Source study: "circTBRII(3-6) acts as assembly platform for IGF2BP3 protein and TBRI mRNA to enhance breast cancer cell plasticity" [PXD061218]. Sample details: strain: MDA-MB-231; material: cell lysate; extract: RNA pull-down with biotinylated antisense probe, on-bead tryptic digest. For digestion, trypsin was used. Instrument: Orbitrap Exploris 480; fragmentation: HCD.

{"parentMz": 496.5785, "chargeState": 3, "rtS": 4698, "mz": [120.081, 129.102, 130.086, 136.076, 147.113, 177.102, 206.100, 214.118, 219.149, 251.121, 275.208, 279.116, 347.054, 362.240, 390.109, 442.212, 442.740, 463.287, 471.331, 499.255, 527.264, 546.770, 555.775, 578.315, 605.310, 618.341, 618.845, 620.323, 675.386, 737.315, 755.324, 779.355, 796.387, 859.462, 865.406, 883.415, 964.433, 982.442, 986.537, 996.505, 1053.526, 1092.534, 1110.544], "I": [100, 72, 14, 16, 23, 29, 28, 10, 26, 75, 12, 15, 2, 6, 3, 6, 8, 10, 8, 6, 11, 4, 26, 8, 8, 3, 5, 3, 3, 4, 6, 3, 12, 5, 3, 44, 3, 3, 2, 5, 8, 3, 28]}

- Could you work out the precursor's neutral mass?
  Taking the proton mass 1.00728 off the m/z and then multiplying by 3 gives 1486.714 Da.

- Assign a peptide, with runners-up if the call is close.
  MFVGGLSW[+31.9898]DTSKK [0.90]

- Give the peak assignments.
  F immonium at 120.081; y1-H2O at 129.102; y1-NH3 at 130.086; y1 at 147.113; internal VGG at 214.118; a2 at 251.121; y2 at 275.208; b2 at 279.116; y3 at 362.240; y7++ at 442.212; y4 at 463.287; y9++ at 527.264; y10-H2O++ at 546.770; y10++ at 555.775; y5 at 578.315; b6 at 605.310; y6-NH3 at 779.355; y6 at 796.387; y7-H2O at 865.406; y7 at 883.415; y8 at 996.505; y9 at 1053.526; y10-H2O at 1092.534; y10 at 1110.544

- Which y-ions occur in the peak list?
  y1, y2, y3, y4, y5, y6, y7, y8, y9 and y10.

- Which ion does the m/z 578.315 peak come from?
  At m/z 578.315 the ion is y5, which denotes the last 5 residues (DTSKK), charge 1+.

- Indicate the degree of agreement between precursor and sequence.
  Expected m/z 496.5781; deviation +0.7 ppm.